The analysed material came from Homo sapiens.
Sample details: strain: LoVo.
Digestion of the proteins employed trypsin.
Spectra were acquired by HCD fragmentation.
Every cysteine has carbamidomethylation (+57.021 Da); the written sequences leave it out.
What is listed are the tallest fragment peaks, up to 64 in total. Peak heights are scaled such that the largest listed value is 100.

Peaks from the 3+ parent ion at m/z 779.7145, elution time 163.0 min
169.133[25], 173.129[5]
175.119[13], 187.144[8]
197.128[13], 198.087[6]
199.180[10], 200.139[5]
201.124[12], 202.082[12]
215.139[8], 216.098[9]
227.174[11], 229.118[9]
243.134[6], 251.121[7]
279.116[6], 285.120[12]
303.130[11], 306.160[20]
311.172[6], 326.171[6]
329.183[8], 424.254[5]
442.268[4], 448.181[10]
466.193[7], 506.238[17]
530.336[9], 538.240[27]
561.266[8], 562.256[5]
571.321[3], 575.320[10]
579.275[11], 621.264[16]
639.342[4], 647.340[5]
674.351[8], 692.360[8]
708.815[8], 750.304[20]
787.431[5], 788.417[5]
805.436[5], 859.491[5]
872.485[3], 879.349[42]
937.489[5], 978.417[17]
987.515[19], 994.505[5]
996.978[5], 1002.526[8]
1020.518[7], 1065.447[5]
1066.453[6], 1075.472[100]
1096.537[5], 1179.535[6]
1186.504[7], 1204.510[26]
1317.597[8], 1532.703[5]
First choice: SNTYILINTLEPVEEDAEMR (0.99)
Modifications: none | Elemental formula: C100H161N25O37S | Bond coverage: 16 of 19 | Source protein: Non-structural maintenance of chromosomes element 3 homolog (NSMCE3, Q96MG7) | Position in protein: 149-168 | Protein's organism: Homo sapiens | Precursor neutral mass: 2336.122 Da | Order taken from the database: S1-N2, N8-T9, A17-E18
Fragment matches: int. PV-CO (169.133), y1 (175.119), int. TL-CO (187.144), int. PV (197.128), int. NT-H2O (198.087), int. IL-CO (199.180), int. VE-CO (201.124), b2 (202.082), int. TL (215.139), int. NT (216.098), int. IL (227.174), int. VE (229.118), int. LE (243.134), b3-H2O (285.120), b3 (303.130), y2 (306.160), int. INT-H2O (311.172), int. EPV (326.171), int. INT (329.183), int. LINT (442.268), b4-H2O (448.181), b4 (466.193), y4 (506.238), y9(2+) (538.240), b5-H2O (561.266), b5-NH3 (562.256), b5 (579.275), y5 (621.264), b6-H2O (674.351), b6 (692.360), y6 (750.304), b7-H2O (787.431), b7-NH3 (788.417), b7 (805.436), y7 (879.349), y8 (978.417), b9-H2O (1002.526), y9 (1075.472), y10-H2O (1186.504), y10 (1204.510), y11 (1317.597), y13 (1532.703)